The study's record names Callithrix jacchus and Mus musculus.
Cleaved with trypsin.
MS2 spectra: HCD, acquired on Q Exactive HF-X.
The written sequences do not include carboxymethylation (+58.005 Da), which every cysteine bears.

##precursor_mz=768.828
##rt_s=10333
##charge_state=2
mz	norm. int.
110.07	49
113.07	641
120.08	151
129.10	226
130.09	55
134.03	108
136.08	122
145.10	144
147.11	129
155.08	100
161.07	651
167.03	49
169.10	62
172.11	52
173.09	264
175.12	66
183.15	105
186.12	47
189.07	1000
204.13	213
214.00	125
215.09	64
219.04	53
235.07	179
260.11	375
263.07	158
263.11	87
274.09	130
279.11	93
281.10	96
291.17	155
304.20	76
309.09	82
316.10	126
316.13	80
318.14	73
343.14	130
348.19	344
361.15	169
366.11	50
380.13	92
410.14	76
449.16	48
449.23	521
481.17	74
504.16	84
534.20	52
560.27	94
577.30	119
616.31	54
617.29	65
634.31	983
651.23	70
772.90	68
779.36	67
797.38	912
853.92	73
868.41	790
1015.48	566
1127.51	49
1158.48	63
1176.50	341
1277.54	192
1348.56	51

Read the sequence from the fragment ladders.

The precursor is at m/z 768.828, its charge is 2+, and its neutral mass is 1535.641 Da.

y ions in order from the C-terminus, measured from water plus a proton (19.018):
y1 147.11: +128.09 = K
y2 204.13: +57.02 = G
y3 291.17: +87.04 = S
y4 348.19: +57.02 = G
y5 449.23: +101.04 = T
y7 634.31: +185.08 = a mass that would fit A + N, or G + Q
y8 797.38: +163.07 = Y
y9 868.41: +71.03 = A
y10 1015.48: +147.07 = F
y11 1176.50: +161.02 = C(+58.01)
y12 1277.54: +101.04 = T
The gap from the last y ion to the whole peptide (MH+) is 259.11, which corresponds to a mass that would fit M + Q

b series | from N-terminus | start H+ (1.007):
b2 189.07: +188.06 = a mass that would fit G + M, or S + T
b3 260.11: +71.04 = A
b4 361.15: +101.04 = T

Putting the steps together: [188.06]ATCFAY[185.08]TGSGK. This is not a full sequence.

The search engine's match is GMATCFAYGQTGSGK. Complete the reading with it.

188.06: GM, 188.062 by calculation
185.08: GQ, 185.080 by calculation
Peptide mass: 1535.638 Da (calculated).

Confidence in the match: 0.99
Peak labels:
* 120.08 = Imm-F
* 129.10 = y1-H2O
* 130.09 = y1-NH3
* 136.08 = Imm-Y
* 145.10 = internal AT-CO
* 147.11 = y1
* 155.08 = internal AT-H2O
* 161.07 = a2
* 173.09 = internal AT
* 186.12 = y2-H2O
* 189.07 = b2
* 204.13 = y2
* 235.07 = internal TC-CO
* 260.11 = b3
* 263.07 = internal TC
* 281.10 = internal CF-CO
* 291.17 = y3
* 309.09 = internal CF
* 343.14 = b4-H2O
* 348.19 = y4
* 361.15 = b4
* 380.13 = internal CFA
* 410.14 = internal TCF
* 449.23 = y5
* 481.17 = internal ATCF
* 504.16 = b5-H2O
* 560.27 = y6-NH3
* 617.29 = y7-NH3
* 634.31 = y7
* 797.38 = y8
* 868.41 = y9
* 1015.48 = y10
* 1158.48 = y11-H2O
* 1176.50 = y11
* 1277.54 = y12